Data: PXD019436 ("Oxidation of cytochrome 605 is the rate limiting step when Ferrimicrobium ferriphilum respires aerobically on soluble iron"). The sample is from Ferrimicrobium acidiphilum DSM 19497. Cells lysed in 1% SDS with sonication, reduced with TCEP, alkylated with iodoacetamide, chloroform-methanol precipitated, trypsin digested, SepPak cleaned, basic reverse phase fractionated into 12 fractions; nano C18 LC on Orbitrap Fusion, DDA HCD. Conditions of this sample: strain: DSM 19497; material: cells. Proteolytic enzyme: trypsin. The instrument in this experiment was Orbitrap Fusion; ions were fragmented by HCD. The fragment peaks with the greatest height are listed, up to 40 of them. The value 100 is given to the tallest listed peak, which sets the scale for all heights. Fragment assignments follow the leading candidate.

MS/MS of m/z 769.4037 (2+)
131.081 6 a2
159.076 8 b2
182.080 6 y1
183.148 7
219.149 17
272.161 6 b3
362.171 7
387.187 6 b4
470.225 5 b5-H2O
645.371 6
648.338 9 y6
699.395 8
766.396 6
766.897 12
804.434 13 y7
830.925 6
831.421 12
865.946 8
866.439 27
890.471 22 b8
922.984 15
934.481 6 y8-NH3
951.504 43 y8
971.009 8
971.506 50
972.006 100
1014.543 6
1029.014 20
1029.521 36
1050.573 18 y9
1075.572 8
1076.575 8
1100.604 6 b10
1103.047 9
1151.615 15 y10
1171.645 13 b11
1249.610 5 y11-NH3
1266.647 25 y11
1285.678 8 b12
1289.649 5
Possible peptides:
1) SALDTVFRPLANAY, probability 99%
Modified residues: none | Chemical formula: C70H108N18O21 | Theoretical neutral mass: 1536.7936 Da | Mass error: -0.5 ppm | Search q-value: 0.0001 | Protein match: Cell shape-determining protein MreC (mreC, A0A0D8FXX3) | Specificity: one end was not made by the enzyme